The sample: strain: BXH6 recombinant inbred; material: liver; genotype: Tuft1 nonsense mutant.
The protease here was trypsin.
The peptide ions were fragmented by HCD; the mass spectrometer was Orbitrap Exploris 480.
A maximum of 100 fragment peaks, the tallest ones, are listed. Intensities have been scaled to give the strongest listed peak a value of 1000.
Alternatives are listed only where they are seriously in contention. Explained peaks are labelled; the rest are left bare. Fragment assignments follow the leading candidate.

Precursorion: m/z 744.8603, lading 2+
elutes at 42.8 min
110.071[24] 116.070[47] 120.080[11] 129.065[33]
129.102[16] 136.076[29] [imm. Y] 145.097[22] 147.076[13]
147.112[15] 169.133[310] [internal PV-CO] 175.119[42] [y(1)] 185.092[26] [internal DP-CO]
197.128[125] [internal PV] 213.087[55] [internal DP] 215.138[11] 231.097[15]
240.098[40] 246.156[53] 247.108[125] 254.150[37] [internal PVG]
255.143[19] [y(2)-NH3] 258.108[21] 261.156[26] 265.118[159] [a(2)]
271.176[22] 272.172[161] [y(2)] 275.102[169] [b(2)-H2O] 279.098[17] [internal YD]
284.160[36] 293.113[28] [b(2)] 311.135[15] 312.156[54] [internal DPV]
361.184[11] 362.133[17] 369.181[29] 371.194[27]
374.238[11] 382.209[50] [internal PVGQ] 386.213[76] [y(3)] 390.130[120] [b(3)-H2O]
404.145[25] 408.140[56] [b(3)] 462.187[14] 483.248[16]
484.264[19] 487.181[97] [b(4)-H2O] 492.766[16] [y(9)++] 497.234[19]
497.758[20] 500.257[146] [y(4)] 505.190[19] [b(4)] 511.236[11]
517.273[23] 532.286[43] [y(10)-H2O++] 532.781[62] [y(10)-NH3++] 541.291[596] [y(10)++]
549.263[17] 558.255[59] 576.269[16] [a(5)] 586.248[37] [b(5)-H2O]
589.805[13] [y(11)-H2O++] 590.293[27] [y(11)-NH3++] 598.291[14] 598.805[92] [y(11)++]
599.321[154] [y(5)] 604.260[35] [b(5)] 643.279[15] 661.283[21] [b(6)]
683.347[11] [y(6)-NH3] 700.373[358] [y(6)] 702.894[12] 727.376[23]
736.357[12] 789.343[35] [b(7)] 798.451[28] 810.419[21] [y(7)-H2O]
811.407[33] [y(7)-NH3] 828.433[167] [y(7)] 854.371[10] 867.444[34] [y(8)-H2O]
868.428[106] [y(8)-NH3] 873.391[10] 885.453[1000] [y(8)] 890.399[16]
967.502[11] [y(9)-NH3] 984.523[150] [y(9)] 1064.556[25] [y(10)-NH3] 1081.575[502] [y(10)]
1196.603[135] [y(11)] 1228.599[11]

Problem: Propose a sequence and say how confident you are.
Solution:
1) EYDPVGQTVNNPR (0.99)

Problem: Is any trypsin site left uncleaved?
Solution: Count: 0.

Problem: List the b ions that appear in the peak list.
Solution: b2, b3, b4, b5, b6 and b7.

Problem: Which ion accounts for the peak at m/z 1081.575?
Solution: The signal at m/z 1081.575 is annotated y(10): the last 10 residues (PVGQTVNNPR), charge 1+.